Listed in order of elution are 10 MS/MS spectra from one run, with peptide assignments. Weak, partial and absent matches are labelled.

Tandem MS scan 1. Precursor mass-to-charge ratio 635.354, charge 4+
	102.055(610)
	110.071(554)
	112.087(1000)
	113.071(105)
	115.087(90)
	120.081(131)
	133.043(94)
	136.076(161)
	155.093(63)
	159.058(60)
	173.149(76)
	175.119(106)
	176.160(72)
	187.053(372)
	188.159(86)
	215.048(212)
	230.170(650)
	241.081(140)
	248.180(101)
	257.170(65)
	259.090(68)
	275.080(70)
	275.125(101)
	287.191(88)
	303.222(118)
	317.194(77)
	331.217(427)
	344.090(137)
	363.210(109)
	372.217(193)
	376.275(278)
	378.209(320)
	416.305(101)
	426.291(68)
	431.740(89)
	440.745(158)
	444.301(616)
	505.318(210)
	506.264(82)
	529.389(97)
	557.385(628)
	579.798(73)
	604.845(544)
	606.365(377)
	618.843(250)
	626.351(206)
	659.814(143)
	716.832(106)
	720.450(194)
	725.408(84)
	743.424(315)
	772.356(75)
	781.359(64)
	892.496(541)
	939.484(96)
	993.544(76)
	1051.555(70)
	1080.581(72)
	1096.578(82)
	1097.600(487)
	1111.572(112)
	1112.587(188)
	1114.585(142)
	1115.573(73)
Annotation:
175.119  y_1+
444.301  y_3+
287.191  b_1+
505.318  b_5++
606.365  b_7++
426.291  y_3-H2O+
1115.573  b_15-H2O++
110.071  immonium H
112.087  immonium R-NH3
120.081  immonium F
136.076  immonium Y
230.170  intact tag
Top candidate: (tmt)-GIK(tmt)HDTTSYSFHMQRIR as its M+3 isotope
Confidence: 15%
Runners-up: (tmt)-TILPHDPTADVFVTPAEEK(tmt) - 15%
The evidence is split between these peptides.

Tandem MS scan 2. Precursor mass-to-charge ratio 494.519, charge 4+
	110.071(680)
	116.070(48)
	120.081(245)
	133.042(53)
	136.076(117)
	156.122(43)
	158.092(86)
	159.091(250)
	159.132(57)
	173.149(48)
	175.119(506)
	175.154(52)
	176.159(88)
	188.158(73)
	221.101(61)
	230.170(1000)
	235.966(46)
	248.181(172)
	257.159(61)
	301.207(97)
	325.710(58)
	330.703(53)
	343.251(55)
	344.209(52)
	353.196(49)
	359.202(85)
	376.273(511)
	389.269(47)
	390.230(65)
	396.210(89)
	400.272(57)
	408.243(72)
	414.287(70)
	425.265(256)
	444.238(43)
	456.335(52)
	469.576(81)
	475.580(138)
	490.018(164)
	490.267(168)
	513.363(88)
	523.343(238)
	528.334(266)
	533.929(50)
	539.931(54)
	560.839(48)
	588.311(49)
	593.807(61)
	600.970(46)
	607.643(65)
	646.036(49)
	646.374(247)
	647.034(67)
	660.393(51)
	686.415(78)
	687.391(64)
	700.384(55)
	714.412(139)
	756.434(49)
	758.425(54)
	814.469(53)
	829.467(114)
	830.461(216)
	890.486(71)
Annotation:
376.273  y_1+
523.343  y_2+
660.393  y_3+
330.703  y_3++
425.265  b_3++
593.807  b_6++
533.929  b_9+++
490.018  p-H2O++++
490.267  p-NH3++++
110.071  immonium H
120.081  immonium F
230.170  intact tag
Top candidate: (tmt)-FK(tmt)DLGEEHFK(tmt), carrying a calcium ion in place of two protons (+37.947 Da) at an undetermined site
Confidence: 90%
Source protein: Albumin (ALB, P02769)

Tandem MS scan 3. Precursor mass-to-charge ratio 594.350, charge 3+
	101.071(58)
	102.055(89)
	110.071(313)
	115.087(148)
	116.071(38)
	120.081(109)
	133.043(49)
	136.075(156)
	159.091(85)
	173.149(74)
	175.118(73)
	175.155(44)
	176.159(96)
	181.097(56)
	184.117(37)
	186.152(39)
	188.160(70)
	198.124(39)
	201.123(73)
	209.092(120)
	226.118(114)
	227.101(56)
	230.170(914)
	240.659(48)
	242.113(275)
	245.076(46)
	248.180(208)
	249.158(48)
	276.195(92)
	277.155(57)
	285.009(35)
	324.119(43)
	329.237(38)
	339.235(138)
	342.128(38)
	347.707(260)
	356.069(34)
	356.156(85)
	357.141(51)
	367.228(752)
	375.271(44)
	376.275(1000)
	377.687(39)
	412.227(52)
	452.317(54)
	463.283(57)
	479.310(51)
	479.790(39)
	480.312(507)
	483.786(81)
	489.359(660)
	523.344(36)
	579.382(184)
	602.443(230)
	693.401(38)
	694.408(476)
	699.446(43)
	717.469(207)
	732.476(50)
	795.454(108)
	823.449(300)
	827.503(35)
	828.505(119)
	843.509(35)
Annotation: -
Top candidate: no confident match

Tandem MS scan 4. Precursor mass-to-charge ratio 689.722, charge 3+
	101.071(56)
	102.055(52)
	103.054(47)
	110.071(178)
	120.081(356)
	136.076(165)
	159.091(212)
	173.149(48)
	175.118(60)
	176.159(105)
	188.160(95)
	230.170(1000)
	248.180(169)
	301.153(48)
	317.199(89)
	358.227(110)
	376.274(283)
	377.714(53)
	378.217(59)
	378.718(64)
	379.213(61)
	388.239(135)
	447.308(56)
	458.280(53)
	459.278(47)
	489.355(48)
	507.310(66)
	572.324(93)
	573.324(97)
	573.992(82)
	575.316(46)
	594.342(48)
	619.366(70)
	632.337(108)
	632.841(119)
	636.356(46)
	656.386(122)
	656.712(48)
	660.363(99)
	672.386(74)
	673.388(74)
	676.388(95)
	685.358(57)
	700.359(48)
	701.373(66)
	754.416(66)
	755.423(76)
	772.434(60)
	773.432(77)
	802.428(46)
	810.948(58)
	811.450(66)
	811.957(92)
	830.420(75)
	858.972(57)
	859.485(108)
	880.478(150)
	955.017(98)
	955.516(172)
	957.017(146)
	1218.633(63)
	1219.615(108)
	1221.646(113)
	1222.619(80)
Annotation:
376.274  y_1+
507.310  y_2+
636.356  y_3+
880.478  y_5+
619.366  y_6++
701.373  b_3+
830.420  b_4+
594.342  b_5++
673.388  a_3+
802.428  a_4+
102.055  immonium E
120.081  immonium F
159.091  immonium W
230.170  intact tag
Top candidate: (tmt)-GK(succ)WEK(tmt)PFEMK(tmt)
Confidence: 70%

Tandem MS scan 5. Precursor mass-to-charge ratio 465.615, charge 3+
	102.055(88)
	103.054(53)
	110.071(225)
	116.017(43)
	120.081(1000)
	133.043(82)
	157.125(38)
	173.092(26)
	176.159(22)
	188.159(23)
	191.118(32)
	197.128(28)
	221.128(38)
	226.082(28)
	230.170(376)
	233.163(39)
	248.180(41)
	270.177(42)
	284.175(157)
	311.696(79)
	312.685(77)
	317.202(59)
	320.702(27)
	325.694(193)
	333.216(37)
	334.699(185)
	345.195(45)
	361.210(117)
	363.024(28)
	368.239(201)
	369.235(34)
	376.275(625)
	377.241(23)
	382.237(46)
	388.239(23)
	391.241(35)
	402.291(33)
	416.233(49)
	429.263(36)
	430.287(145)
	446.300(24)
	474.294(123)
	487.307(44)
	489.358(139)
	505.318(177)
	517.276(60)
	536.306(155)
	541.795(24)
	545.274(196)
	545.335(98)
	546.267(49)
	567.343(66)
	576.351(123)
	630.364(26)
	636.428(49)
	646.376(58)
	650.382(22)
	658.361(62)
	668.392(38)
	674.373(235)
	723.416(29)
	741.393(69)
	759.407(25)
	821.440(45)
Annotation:
376.275  y_1+
489.358  y_2+
636.428  y_3+
345.195  b_1+
416.233  b_2+
545.274  b_3+
658.361  b_4+
759.407  b_5+
741.393  b_5-H2O+
317.202  a_1+
388.239  a_2+
517.276  a_3+
630.364  a_4+
102.055  immonium E
120.081  immonium F
230.170  intact tag
Top candidate: (tmt)-DAEITFIK(tmt)
Confidence: 99%
Elemental formula: C59[13C]8H109N11[15N]2O18 | Cleavages seen: 7 of 7 | Source protein: Complement component 5 (C5, A0A0F6QMJ3)

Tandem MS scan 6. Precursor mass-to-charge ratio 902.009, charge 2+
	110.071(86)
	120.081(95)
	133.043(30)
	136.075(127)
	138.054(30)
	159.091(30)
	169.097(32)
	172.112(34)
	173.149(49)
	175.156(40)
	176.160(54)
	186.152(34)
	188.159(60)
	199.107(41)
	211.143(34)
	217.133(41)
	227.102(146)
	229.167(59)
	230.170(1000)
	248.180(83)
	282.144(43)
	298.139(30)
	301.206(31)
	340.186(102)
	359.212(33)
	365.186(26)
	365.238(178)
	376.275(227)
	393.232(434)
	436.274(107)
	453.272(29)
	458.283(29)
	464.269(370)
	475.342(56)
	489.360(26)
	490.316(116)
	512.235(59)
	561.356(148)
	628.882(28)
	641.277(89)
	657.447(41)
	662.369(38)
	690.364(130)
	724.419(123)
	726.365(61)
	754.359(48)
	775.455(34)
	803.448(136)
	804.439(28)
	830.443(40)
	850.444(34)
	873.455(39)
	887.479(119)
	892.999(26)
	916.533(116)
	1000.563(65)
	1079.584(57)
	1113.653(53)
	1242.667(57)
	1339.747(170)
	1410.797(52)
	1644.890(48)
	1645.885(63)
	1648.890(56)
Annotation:
376.275  y_1+
490.316  y_2+
561.356  y_3+
724.419  y_4+
887.479  y_5+
1000.563  y_6+
1113.653  y_7+
1339.747  y_9+
393.232  b_1+
464.269  b_2+
690.364  b_4+
803.448  b_5+
916.533  b_6+
1079.584  b_7+
1242.667  b_8+
365.238  a_1+
436.274  a_2+
662.369  a_4+
775.455  a_5+
892.999  p-H2O++
169.097  int AP
199.107  int PE-CO
227.102  int PE
298.139  int APE
340.186  int PEL
453.272  int PELL
136.075  immonium Y
230.170  intact tag
Top candidate: (tmt)-YAPELLYYANK(tmt)
Confidence: 99%
Elemental formula: C81[13C]8H133N15[15N]2O22 | Cleavages seen: 9 of 10 | Source protein: Albumin (ALB, P02769)

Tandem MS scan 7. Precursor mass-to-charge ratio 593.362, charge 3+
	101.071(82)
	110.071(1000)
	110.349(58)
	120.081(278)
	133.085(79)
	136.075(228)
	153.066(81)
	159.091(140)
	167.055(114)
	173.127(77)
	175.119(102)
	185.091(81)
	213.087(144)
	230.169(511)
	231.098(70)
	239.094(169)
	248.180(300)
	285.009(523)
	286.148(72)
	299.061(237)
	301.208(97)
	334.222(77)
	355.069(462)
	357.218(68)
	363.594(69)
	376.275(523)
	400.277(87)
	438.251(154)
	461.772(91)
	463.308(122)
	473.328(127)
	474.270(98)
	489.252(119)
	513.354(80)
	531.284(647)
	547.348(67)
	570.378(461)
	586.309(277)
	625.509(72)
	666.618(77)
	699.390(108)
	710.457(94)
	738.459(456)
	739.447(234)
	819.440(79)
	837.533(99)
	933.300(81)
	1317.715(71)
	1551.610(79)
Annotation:
175.119  y_1+
489.252  y_3+
586.309  y_4+
699.390  y_5+
301.208  b_1+
400.277  b_2+
513.354  b_3+
570.378  b_4+
738.459  b_6+
837.533  b_7+
286.148  y_2-NH3+
101.071  immonium Q
159.091  immonium W
230.169  intact tag
Top candidate: (tmt)-AVLGPAVQLLPWQR as its M+1 isotope
Confidence: 99%
Elemental formula: C81[13C]4H138N21[15N]O19 | Cleavages seen: 10 of 13 | Source protein: Complement factor D (CFD, Q3T0A3)

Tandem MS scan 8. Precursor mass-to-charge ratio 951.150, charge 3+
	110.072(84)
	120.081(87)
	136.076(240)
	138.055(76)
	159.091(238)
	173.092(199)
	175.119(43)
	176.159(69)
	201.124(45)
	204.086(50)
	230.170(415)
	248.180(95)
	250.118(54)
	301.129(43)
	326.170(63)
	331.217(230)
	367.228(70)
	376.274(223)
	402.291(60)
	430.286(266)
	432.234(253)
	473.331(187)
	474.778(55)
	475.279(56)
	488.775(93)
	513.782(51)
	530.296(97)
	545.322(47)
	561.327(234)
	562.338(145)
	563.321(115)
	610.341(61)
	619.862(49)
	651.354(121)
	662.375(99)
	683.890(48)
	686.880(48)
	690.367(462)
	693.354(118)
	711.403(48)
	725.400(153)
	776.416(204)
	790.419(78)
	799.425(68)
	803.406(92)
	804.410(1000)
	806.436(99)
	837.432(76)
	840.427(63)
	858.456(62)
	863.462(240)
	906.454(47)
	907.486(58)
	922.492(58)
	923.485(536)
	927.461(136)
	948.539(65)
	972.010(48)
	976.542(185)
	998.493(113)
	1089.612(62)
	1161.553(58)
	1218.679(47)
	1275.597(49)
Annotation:
376.274  y_1+
331.217  b_1+
430.286  b_2+
561.327  b_3+
690.367  b_4+
804.410  b_5+
402.291  a_2+
662.375  a_4+
776.416  a_5+
120.081  immonium F
230.170  intact tag
Top candidate: (tmt)-TVMENFVAFVGK(tmt)C(cam)C(cam)AADDK(tmt) as its M+2 isotope
Confidence: 35%
Runners-up: (tmt)-TVMEN(deam)FVAFVGK(tmt)C(cam)C(cam)AADDK(tmt) as its M+1 isotope - 5%
The extra dalton could be deamidation or an isotope peak.

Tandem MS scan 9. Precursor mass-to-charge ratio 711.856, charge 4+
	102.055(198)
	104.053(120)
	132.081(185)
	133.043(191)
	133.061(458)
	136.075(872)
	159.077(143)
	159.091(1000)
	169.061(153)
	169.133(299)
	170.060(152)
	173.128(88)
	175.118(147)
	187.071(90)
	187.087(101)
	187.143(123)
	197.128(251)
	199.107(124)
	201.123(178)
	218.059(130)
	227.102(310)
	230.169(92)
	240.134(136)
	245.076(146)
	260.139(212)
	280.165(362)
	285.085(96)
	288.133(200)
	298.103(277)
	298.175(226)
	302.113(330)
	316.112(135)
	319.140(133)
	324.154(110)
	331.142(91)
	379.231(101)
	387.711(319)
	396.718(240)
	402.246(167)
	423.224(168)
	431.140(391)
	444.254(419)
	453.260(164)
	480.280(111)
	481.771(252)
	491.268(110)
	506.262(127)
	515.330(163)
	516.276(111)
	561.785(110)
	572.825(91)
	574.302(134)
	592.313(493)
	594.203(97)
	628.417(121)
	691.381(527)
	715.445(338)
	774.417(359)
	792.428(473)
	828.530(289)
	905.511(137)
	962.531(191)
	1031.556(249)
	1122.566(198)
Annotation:
133.061  y_1+
319.140  y_2+
491.268  b_3+
592.313  b_4+
691.381  b_5+
792.428  b_6+
905.511  b_7+
962.531  b_8+
1122.566  b_9+
302.113  y_2-NH3+
574.302  b_4-H2O+
774.417  b_6-H2O+
280.165  int PVT-H2O
298.175  int PVT
324.154  int PEP
331.142  int LGC(cam)
423.224  int PEPV
102.055  immonium E
104.053  immonium M
133.043  immonium C(cam)
136.075  immonium Y
159.091  immonium W
230.169  intact tag
Top candidate: (tmt)-SSSTVTLGC(cam)LVSSYMPEPVTVTWN
Confidence: 90%
Elemental formula: C122[13C]4H199N28[15N]O41S2 | Cleavages seen: 9 of 23

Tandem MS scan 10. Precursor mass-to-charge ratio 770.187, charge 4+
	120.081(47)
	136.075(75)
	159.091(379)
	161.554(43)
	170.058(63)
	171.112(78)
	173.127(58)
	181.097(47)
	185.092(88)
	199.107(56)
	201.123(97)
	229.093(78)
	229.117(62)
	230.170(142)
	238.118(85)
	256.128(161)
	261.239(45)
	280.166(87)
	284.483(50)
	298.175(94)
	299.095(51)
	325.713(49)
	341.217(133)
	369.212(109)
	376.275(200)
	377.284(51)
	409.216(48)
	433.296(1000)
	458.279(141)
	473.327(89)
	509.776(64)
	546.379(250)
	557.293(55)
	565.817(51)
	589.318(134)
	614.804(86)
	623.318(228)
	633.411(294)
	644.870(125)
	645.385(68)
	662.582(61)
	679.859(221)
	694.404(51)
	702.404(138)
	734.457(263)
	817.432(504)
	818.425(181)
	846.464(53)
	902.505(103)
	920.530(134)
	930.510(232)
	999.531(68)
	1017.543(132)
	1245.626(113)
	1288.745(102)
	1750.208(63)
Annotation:
376.275  y_1+
433.296  y_2+
546.379  y_3+
633.411  y_4+
734.457  y_5+
920.530  y_6+
458.279  b_2+
589.318  b_3+
702.404  b_4+
817.432  b_5+
930.510  b_6+
1017.543  b_7+
1245.626  b_9+
999.531  b_7-H2O+
171.112  int GL
173.127  int LS-CO
201.123  int LS
229.093  int NN
229.117  int LD
341.217  int NLL
159.091  immonium W
230.170  intact tag
Top candidate: (tmt)-LDMLDLSNNLLTTVP(ox)TGLWTSLGK(tmt) as its M+1 isotope
Confidence: 85%
Runners-up: (tmt)-LDMLDLSNNLLTTVPTGLW(ox)TSLGK(tmt) as its M+1 isotope - 5%
These differ only in where the modification sits.
Elemental formula: C132[13C]8H232N30[15N]2O42S | Cleavages seen: 13 of 23 | Source protein: Leucine rich alpha-2-glycoprotein 1 (LRG1, A0AAA9TBW3)

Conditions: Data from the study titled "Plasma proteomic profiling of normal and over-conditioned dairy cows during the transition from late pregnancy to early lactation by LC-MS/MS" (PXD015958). The material is from Bos taurus. The study asks how the plasma proteome of dairy cows changes during the transition from late pregnancy to early lactation, and whether it differs between over-conditioned (high body condition score) and normal cows. Plasma from 5 cows per group at days -49, +7 and +21 relative to calving was measured by TMT 10plex quantitative proteomics, with a pooled internal standard in each plex. Sample conditions: strain: Holstein; material: blood plasma. Cleavage enzyme: trypsin. The instrument was Q Exactive Plus.